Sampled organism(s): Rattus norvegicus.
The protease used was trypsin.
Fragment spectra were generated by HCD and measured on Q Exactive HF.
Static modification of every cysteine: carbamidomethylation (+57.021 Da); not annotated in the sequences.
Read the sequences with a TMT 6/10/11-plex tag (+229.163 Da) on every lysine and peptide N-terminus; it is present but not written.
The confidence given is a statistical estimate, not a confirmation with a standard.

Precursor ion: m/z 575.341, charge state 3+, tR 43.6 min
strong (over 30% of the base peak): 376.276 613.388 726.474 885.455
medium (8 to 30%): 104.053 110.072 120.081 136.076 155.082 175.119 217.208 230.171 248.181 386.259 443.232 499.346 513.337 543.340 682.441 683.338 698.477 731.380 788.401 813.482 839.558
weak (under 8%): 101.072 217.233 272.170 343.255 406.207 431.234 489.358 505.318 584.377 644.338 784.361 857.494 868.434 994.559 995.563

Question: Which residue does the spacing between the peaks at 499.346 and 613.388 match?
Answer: With a residue mass of 114.043, asparagine (N) matches the gap of 114.042.

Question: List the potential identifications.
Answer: GVINIIPGSGGVAGQR - confident, 99%

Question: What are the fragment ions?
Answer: 101.072: Imm-Q, 155.082: int(PG), 175.119: y1+, 230.171: tag ion, 386.259: b2+, 431.234: y4+, 443.232: y10++, 499.346: b3+, 613.388: b4+, 698.477: a5+, 726.474: b5+, 731.380: y8+, 788.401: y9+, 839.558: b6+, 868.434: y10-NH3+, 885.455: y10+

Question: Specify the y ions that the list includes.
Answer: y1, y4, y8, y9 and y10.

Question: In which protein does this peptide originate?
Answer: 10-formyltetrahydrofolate dehydrogenase (Aldh1l2, A0A8I5ZRH3), residues 642 to 657.

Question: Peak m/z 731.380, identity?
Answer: m/z 731.380 is labelled y8+, which refers to the last 8 residues (SGGVAGQR), charge 1+.

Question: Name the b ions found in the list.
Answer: b2, b3, b4, b5 and b6.